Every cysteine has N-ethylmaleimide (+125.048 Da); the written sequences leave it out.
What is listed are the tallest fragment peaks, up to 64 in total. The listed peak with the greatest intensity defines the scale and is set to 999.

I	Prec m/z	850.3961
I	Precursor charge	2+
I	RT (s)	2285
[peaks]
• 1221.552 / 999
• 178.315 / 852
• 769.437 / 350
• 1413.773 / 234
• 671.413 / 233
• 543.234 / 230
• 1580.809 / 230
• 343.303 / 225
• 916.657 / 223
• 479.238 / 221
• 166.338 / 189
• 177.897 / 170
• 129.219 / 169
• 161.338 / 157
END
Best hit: LNHNPSTIYQCER, 60%
Ion assignments: 479.238 b(4), 1221.552 y(9)

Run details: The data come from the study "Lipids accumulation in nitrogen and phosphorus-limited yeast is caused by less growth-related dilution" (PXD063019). Species in the dataset: Yarrowia lipolytica and Rhodotorula toruloides. Recorded for this sample: strain: IFO0880; material: cells; method: label-free data-dependent acquisition, Orbitrap Fusion Lumos. Protein digestion was performed with trypsin. Fragmentation method: HCD.